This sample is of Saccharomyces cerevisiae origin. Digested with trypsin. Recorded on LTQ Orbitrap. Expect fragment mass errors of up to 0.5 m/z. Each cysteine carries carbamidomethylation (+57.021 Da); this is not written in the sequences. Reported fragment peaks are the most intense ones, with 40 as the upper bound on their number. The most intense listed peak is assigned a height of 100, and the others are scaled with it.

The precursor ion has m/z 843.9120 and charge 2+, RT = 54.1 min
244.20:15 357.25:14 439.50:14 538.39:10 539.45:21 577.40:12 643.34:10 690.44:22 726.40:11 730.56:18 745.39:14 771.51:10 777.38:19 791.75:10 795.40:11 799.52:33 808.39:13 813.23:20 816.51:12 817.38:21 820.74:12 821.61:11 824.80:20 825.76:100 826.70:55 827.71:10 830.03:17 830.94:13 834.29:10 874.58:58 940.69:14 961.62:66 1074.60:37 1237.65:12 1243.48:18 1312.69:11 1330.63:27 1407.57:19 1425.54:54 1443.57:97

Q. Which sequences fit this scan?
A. SSSSTYLSGSSQASLPK (99%)

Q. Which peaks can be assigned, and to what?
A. y2+ 244.20, y3+ 357.25, y6+ 643.34, b7+ 726.40, y7+ 730.56, b8-H2O+ 795.40, b8+ 813.23, y8+ 817.38, y9+ 874.58, y10+ 961.62, y11+ 1074.60, y12+ 1237.65, b13+ 1243.48, b14-H2O+ 1312.69, b14+ 1330.63, y14+ 1425.54, b15+ 1443.57

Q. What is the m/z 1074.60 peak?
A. Assignment for m/z 1074.60: y11+, i.e. the last 11 residues (LSGSSQASLPK), charge 1+.

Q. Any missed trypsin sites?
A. Count: 0.